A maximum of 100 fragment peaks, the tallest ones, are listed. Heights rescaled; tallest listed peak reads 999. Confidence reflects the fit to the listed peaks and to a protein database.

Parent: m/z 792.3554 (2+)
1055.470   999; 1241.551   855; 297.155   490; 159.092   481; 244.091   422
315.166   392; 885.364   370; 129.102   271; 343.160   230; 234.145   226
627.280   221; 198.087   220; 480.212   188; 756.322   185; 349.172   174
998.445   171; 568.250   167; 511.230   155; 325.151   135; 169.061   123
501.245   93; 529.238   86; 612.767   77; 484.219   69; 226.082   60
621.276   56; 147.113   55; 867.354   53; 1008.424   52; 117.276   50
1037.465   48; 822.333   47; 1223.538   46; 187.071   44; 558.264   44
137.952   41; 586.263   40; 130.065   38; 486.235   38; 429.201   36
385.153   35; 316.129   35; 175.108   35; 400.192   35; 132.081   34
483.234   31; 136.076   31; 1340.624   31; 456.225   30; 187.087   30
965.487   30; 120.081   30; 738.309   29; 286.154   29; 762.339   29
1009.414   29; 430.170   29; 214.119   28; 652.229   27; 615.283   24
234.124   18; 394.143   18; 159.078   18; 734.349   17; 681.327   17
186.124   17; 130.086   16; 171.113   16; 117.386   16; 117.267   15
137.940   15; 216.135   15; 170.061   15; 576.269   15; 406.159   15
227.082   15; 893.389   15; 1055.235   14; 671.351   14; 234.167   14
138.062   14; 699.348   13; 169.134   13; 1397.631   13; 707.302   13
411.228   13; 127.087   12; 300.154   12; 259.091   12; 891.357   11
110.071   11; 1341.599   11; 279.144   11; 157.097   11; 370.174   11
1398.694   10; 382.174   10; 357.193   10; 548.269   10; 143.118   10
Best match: EGGVWGLEEFMDSK
Confidence in the match: fairly high
Not ruled out: EGGVWGIEEFMDSK [very low]
I/L variants: identical fragment masses.
Mods: none | Molecular formula: C70H102N16O24S | Theoretical neutral mass: 1582.6974 Da | Explained intensity: 79% | Protein match: aldehyde dehydrogenase (NAD(+)) (Pden_2755, A1B5P5) | Location: 461-474 | Precursor neutral mass: 1582.696 Da | Order not shown by the fragments: E1-G2
Explained peaks for the first candidate:
| m/z | ion |
|---|---|
| 120.08 | F immonium |
| 129.10 | y(1)-H2O |
| 130.09 | y(1)-NH3 |
| 143.12 | internal GL-CO |
| 147.11 | y(1) |
| 157.10 | internal GV |
| 159.08 | a(2) |
| 159.09 | W immonium |
| 169.06 | b(2)-H2O |
| 171.11 | internal GL |
| 187.07 | b(2) |
| 214.12 | internal GGV |
| 216.14 | y(2)-H2O |
| 226.08 | b(3)-H2O |
| 234.15 | y(2) |
| 244.09 | b(3) |
| 259.09 | internal EE |
| 286.15 | internal VW |
| 300.15 | internal GLE |
| 315.17 | a(4) |
| 325.15 | b(4)-H2O |
| 343.16 | b(4) |
| 349.17 | y(3) |
| 357.19 | internal WGL |
| 394.14 | internal FMD |
| 406.16 | internal EEF |
| 429.20 | internal GLEE |
| 480.21 | y(4) |
| 486.24 | internal WGLE |
| 501.25 | a(5) |
| 511.23 | b(5)-H2O |
| 529.24 | b(5) |
| 558.26 | a(6) |
| 568.25 | b(6)-H2O |
| 586.26 | b(6) |
| 612.77 | y(10)-NH3++ |
| 621.28 | y(10)++ |
| 627.28 | y(5) |
| 671.35 | a(7) |
| 681.33 | b(7)-H2O |
| 699.35 | b(7) |
| 738.31 | y(6)-H2O |
| 756.32 | y(6) |
| 867.35 | y(7)-H2O |
| 885.36 | y(7) |
| 998.45 | y(8) |
| 1037.47 | y(9)-H2O |
| 1055.47 | y(9) |
| 1223.54 | y(10)-H2O |
| 1241.55 | y(10) |
| 1340.62 | y(11) |
| 1397.63 | y(12) |

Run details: The material is from Paracoccus denitrificans SD1. The sample: material: cells. Proteins were proteolysed with trypsin. Data were collected with HCD fragmentation on Orbitrap Exploris 480.